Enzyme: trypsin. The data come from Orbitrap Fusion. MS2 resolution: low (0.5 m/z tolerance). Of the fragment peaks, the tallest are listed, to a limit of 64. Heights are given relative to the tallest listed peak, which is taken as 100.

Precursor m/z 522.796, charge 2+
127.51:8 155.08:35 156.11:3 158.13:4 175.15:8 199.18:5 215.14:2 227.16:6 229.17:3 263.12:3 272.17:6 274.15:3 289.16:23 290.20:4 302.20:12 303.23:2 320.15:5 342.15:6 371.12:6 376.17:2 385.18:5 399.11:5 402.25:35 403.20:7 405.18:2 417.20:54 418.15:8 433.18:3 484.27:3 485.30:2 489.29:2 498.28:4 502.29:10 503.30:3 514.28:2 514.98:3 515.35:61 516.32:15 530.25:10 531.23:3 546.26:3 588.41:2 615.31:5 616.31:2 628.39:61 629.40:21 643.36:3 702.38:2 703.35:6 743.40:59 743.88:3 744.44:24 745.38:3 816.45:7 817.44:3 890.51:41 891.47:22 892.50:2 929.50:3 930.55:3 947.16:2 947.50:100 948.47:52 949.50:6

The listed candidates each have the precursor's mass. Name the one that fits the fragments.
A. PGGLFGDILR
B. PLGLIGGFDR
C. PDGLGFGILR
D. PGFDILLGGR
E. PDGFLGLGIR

Answer: D
b and y ions with a match: 6 for A, 4 for B, 4 for C, 13 for D and 6 for E.

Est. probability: 99%
Assignments:
ion	m/z
b2	155.08
y1-NH3	158.13
y1	175.15
y2-NH3	215.14
y3-NH3	272.17
a3	274.15
y3	289.16
b3	302.20
y4-NH3	385.18
b4-H2O	399.11
y4	402.25
y4+i	403.20
b4	417.20
b4+i	418.15
y5-NH3	498.28
a5	502.29
y5	515.35
y5+i	516.32
b5	530.25
b5+i	531.23
a6	615.31
y6	628.39
y6+i	629.40
b6	643.36
y7	743.40
y8	890.51
y8+i	891.47
y9-H2O	929.50
y9	947.50
y9+i	948.47